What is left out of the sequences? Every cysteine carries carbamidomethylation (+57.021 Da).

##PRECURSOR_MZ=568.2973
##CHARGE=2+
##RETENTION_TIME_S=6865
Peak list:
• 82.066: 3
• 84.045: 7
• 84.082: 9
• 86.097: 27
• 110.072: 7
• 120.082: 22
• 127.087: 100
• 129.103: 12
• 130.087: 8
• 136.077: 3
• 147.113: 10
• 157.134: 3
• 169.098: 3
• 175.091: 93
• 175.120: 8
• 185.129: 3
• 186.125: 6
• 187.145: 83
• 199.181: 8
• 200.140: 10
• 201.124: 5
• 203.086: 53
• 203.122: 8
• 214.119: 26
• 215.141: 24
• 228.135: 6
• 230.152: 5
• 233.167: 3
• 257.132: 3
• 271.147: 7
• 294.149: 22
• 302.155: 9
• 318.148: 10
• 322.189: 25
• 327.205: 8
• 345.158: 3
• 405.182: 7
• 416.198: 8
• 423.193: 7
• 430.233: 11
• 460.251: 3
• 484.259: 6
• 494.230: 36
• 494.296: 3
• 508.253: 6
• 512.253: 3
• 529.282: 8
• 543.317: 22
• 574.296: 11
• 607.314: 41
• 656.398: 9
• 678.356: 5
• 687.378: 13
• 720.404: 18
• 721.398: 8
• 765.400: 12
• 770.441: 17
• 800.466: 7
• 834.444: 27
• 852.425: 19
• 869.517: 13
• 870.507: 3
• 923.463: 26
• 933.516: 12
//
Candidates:
* AMVNILAEM(+15.99)K: 0.99
Elemental formula: C48H86N12O15S2 | Calculated monoisotopic mass: 1134.5777 Da | Bond coverage: 8 of 9 | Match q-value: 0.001 | Protein: 3-dehydroquinate dehydratase (aroQ, Q48255) | Peptide ends: one end was not made by the enzyme | Order not fixed by the main ion series: A1-M2
Matched peaks:
84.045  Imm-E-H2O
84.082  Imm-K-NH3
86.097  Imm-L/I
129.103  y1-H2O+
130.087  y1-NH3+
147.113  y1+
175.091  a2+
203.086  b2+
230.152  y2-CH4SO+
294.149  y2+
302.155  b3+
327.205  int. VNI
345.158  int. MVN
405.182  y3-H2O+
416.198  b4+
423.193  y3+
430.233  y4-CH4SO+
494.230  y4+
512.253  b5-NH3+
529.282  b5+
543.317  y5-CH4SO+
607.314  y5+
656.398  y6-CH4SO+
720.404  y6+
770.441  y7-CH4SO+
834.444  y7+
869.517  y8-CH4SO+
933.516  y8+

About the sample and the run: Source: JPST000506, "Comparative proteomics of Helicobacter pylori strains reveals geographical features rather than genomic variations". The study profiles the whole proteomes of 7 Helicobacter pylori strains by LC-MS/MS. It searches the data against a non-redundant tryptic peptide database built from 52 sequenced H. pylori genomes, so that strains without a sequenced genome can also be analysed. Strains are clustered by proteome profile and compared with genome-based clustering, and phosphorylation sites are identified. The sample: organism: Helicobacter pylori. Proteins were cut into peptides with trypsin.